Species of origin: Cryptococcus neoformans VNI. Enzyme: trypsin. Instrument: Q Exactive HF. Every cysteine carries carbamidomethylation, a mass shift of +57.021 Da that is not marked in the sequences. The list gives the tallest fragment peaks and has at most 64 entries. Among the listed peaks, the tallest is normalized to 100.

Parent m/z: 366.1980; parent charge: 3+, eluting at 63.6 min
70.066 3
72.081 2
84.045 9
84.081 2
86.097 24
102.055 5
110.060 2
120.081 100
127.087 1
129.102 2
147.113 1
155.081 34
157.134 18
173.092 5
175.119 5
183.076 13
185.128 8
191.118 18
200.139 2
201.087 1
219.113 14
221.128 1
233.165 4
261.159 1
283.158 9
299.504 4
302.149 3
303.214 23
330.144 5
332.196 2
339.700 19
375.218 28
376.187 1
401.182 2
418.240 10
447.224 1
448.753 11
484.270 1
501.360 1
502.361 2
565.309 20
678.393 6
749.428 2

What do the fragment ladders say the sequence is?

The precursor is at m/z 366.1980, its charge is 3+, and its neutral mass is 1095.572 Da.

From the C-terminus, the y series, with water plus one proton (19.018) as its origin:
y1 175.119: +156.101 = R
y2 303.214: +128.095 = K
y3 418.240: +115.026 = D
y4 565.309: +147.069 = F
y5 678.393: +113.084 = L/I
y6 749.428: +71.035 = A
From the last y ion to the whole peptide (MH+): 347.15 = a gap that this step does not resolve

The steps fix {347.15}ALFDKR, where a mass stands for residues that they leave open. L is written for L/I.

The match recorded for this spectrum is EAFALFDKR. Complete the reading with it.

347.15 = EAF (calculated 347.148)
Total: 1095.571 Da calculated, 1095.572 Da from the precursor.

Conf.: high, 99%
Explained peaks:
175.12: y(1)+
303.21: y(2)+
418.24: y(3)+
565.31: y(4)+
283.16: y(4)++
678.39: y(5)+
339.70: y(5)++
749.43: y(6)+
375.22: y(6)++
448.75: y(7)++
299.50: y(7)+++
484.27: y(8)++
201.09: b(2)+
183.08: b(2)-H2O+
330.14: b(3)-H2O+
401.18: b(4)-H2O+
102.06: a(1)+
173.09: a(2)+
157.13: AL-CO internal
185.13: AL internal
191.12: AF-CO internal
219.11: AF internal
233.17: LF-CO internal
261.16: LF internal
332.20: FAL internal
376.19: LFD internal
447.22: ALFD internal
84.05: Imm-E-H2O
84.08: Imm-K-NH3
86.10: Imm-L/I
120.08: Imm-F